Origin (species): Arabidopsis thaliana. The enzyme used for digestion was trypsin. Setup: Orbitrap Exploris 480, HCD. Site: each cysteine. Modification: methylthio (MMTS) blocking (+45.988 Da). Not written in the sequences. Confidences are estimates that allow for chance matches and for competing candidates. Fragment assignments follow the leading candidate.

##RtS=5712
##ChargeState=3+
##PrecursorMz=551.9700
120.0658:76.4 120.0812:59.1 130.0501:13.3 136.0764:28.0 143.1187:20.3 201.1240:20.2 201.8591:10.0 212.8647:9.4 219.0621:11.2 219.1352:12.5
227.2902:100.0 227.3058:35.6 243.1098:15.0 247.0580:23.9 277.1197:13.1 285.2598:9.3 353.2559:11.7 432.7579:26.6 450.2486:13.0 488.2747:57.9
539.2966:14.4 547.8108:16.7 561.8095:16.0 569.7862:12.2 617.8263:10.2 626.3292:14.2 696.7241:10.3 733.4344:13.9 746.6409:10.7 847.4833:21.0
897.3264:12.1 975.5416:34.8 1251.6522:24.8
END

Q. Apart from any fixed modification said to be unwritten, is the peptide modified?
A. No modification to report.

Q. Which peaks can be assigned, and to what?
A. 120.0658: y1, 219.1352: y2, 450.2486: b5, 733.4344: b8, 847.4833: b9, 975.5416: b10, 488.2747: b10^2, 561.8095: b11^2, 1251.6522: b12, 626.3292: b12^2, 201.1240: y2-H2O, 143.1187: a2, 243.1098: int. NQ, 277.1197: int. FE, 120.0812: imm. F

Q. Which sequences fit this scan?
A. LGAAHLGLNQFELAVT
Match probability: 0.99
Runners-up: none close

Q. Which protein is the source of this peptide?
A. Hsp70-Hsp90 organizing protein 1 (HOP1, Q9LNB6), residues 76 to 91 (not unique: other genes encoding it, 1).

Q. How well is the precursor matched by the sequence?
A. Expected m/z 551.9701; deviation -0.3 ppm.

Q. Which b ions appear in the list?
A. b5, b8, b9, b10, b11 and b12.

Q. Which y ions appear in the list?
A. y1 and y2.